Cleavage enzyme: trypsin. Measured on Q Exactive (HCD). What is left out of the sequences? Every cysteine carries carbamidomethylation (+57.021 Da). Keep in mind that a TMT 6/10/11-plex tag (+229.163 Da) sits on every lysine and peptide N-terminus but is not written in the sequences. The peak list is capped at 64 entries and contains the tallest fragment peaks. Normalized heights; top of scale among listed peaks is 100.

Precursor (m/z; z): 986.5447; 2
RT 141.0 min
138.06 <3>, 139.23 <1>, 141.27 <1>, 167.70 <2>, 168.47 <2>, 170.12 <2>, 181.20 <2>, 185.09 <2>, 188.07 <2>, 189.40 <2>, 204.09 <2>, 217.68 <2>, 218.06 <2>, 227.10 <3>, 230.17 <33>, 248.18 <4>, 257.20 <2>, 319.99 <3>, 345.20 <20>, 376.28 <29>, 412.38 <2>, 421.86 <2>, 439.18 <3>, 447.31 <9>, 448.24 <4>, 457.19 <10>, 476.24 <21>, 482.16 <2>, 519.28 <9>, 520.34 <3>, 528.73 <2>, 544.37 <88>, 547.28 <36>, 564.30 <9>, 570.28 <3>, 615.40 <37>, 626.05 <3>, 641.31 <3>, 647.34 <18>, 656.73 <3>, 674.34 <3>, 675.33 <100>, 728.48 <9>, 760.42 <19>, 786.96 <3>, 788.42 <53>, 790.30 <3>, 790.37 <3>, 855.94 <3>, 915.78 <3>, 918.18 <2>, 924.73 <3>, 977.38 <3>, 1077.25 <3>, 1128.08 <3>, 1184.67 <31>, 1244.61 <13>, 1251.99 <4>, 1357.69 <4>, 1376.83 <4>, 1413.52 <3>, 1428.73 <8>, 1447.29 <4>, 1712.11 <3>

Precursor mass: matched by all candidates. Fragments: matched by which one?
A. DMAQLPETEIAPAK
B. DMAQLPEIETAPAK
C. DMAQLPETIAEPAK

Candidate A: DMAQLPETEIAPAK. Ion types: b and y; matched: 14 for A, 12 for B and 10 for C.

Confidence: 0.99
Identified fragments:
376.28,y1
447.31,y2
544.37,y3
615.40,y4
728.48,y5
1184.67,y9
345.20,b1
476.24,b2
547.28,b3
675.33,b4
788.42,b5
1244.61,b9
1357.69,b10
1428.73,b11
448.24,a2
519.28,a3
647.34,a4
760.42,a5
227.10,int. PE
457.19,int. PETE
570.28,int. PETEI
641.31,int. PETEIA
230.17,intact tag